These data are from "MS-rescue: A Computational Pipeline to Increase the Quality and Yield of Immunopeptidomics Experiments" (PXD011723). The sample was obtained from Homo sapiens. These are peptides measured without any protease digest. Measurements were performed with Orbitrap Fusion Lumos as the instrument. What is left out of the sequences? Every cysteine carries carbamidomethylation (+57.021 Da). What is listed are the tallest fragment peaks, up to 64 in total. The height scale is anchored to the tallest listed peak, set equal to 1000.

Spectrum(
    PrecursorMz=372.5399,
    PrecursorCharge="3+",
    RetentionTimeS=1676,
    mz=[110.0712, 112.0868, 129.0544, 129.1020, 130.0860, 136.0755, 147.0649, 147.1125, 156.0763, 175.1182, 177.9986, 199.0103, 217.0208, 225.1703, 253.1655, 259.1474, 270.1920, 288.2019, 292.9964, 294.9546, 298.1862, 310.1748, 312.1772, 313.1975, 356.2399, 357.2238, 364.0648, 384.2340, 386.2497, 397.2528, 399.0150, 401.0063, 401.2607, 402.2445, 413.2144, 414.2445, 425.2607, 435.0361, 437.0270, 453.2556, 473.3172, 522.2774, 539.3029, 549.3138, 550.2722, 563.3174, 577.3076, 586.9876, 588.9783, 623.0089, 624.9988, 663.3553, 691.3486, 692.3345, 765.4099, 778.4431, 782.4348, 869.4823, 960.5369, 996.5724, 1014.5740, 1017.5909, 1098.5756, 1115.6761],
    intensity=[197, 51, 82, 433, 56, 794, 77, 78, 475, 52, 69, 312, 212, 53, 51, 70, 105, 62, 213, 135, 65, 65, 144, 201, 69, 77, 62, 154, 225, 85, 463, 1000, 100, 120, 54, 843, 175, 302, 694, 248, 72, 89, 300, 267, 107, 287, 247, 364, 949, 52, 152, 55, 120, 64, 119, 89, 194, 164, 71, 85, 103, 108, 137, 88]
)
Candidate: RISGYNIRH [99%]
Modified residues: none; Monoisotopic mass: 1114.5996 Da; Matched intensity: 34%; Backbone bonds with an ion: 7 of 8; Species: Homo sapiens; Measured neutral mass: 1114.598 Da; Order not shown by the fragments: R1-I2
Identified fragments: b4 (414.2445), immonium Y (136.0755), y1 (156.0763), y4 (539.3029), a5 (549.3138), b5 (577.3076), a4 (386.2497), immonium H (110.0712), y3 (425.2607), internal NIR (384.2340), y2 (312.1772), b6 (691.3486), b2 (270.1920), y4-NH3 (522.2774), b3 (357.2238), b8 (960.5369), a6 (663.3553), b2-NH3 (253.1655), immonium R-NH3 (112.0868)